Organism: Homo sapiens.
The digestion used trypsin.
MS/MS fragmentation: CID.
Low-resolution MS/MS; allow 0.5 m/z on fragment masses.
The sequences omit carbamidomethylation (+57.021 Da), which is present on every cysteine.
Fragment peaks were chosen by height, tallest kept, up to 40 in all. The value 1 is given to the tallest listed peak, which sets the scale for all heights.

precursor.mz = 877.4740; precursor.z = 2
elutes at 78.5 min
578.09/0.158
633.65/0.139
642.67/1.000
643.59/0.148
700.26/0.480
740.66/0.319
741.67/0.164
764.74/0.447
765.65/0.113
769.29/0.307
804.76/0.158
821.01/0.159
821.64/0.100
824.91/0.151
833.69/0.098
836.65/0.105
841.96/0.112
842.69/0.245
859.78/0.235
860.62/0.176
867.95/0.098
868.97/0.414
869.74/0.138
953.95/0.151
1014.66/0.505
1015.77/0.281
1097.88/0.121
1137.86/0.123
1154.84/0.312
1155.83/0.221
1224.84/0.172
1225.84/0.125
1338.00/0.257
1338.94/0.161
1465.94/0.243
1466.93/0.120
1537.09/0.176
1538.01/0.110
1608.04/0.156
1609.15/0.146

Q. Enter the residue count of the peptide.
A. 17 amino acid residues.

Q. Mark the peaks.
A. 578.09 (y(12)++), 633.65 (y(13)-H2O++), 642.67 (y(13)++), 643.59 (y(6)+), 700.26 (y(14)++), 740.66 (y(7)+), 741.67 (y(7)+ iso1), 764.74 (y(15)++), 769.29 (b(15)++), 804.76 (b(16)++), 821.01 (y(16)++), 868.97 (parent-H2O++), 1014.66 (b(10)+), 1015.77 (b(10)+ iso1), 1097.88 (y(11)+), 1137.86 (y(12)-NH3+), 1154.84 (y(12)+), 1155.83 (y(12)+ iso1), 1224.84 (b(12)+), 1225.84 (b(12)+ iso1), 1338.00 (b(13)+), 1338.94 (b(13)+ iso1), 1465.94 (b(14)+), 1466.93 (b(14)+ iso1), 1537.09 (b(15)+), 1538.01 (b(15)+ iso1), 1608.04 (b(16)+), 1609.15 (b(16)+ iso1)

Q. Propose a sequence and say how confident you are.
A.
- LLEDEGGSGRPLLQAAK [99%]

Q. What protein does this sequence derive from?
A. Talin-1 (TLN1, Q9Y490), residues 597 to 613.

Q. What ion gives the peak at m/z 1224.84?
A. Assignment for m/z 1224.84: b(12)+, i.e. the first 12 residues (LLEDEGGSGRPL), charge 1+.